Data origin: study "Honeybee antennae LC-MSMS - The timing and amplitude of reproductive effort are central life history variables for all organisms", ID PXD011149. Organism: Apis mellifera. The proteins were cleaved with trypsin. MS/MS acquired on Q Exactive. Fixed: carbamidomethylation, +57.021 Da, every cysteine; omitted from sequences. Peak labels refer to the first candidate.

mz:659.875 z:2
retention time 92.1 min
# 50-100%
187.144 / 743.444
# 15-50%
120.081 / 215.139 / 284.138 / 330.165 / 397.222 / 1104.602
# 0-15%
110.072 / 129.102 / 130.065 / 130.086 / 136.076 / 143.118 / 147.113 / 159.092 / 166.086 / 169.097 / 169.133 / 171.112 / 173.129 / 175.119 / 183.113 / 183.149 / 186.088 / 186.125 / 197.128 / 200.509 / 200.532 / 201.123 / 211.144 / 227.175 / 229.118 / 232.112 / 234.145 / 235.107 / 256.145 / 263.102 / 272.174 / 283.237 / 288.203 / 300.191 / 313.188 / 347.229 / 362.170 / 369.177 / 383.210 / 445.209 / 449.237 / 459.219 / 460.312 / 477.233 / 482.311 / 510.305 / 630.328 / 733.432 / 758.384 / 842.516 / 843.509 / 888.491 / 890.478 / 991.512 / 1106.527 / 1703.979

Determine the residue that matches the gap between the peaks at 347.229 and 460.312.
The gap equals 113.083 and corresponds to leucine or isoleucine (L/I), which has a residue mass of 113.084.

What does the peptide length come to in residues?
The peptide has 11 residues.

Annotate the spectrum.
y1 = 147.113 | y2 = 234.145 | y3 = 347.229 | y4 = 460.312 | y6 = 743.444 | y7 = 842.516 | y9 = 1104.602 | b2 = 215.139 | b3 = 330.165 | b4 = 477.233 | y1-H2O = 129.102 | y1-NH3 = 130.086 | b2-H2O = 197.128 | b4-H2O = 459.219 | a2 = 187.144 | a4 = 449.237 | IS-CO internal = 173.129 | IS-H2O internal = 183.113 | IS internal = 201.123 | II internal = 227.175 | ID internal = 229.118 | DF-CO internal = 235.107 | PW-CO internal = 256.145 | DF internal = 263.102 | PW internal = 284.138 | DFV internal = 362.170 | VPW internal = 383.210 | PWI internal = 397.222 | PWII internal = 510.305 | imm. F = 120.081 | imm. W = 159.092

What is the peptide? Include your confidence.
TIDFVPWIISK
Estimated confidence: secure, 99%

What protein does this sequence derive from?
Uncharacterized protein LOC726286 (LOC726286, A0A7M7L6X9), residues 390 to 400.

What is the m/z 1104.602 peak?
The ion y9 gives the peak at m/z 1104.602; it corresponds to the last 9 residues (DFVPWIISK), charge 1+.

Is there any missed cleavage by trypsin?
Zero missed sites.